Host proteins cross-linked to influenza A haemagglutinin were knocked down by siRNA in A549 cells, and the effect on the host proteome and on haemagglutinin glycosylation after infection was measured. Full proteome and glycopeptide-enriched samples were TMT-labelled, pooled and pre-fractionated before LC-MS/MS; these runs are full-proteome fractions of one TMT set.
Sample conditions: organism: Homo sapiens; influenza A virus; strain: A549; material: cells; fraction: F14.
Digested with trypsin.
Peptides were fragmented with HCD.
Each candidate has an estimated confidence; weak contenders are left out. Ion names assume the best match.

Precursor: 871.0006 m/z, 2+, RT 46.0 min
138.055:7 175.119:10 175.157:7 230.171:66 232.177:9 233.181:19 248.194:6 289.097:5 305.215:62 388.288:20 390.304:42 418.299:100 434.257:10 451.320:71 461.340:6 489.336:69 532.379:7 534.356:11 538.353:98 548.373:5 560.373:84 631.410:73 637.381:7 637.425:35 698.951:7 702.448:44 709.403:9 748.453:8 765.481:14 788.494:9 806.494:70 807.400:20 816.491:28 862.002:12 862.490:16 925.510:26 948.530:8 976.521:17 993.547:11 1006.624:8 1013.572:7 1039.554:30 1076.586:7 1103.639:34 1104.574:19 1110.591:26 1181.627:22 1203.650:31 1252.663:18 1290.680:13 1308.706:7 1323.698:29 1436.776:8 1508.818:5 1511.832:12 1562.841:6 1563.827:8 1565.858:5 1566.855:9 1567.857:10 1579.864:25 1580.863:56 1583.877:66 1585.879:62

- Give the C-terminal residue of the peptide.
  K (lysine).

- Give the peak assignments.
  * 451.320 = y1
* 538.353 = y2
* 637.425 = y3
* 765.481 = y4
* 925.510 = y5
* 1039.554 = y6
* 1110.591 = y7
* 1181.627 = y8
* 1252.663 = y9
* 1323.698 = y10
* 418.299 = b1
* 489.336 = b2
* 560.373 = b3
* 631.410 = b4
* 702.448 = b5
* 816.491 = b6
* 976.521 = b7
* 1104.574 = b8
* 1203.650 = b9
* 1290.680 = b10
* 748.453 = y4-NH3
* 390.304 = a1
* 461.340 = a2
* 532.379 = a3
* 788.494 = a6
* 948.530 = a7
* 1076.586 = a8
* 862.002 = p-H2O++
* 862.490 = p-NH3++
* 289.097 = internal C[Carbamidomethyl]Q
* 305.215 = cleaved tag

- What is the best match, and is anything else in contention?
  [TMTpro]-LAAAANC[Carbamidomethyl]QVSK[TMTpro]
Certainty: very strong, 99%

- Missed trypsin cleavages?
  No.

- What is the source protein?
  Enhancer of polycomb homolog 1 (EPC1, Q9H2F5, Homo sapiens), residues 791 to 801.

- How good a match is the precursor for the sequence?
  Calc. m/z 870.9997, error +1.0 ppm.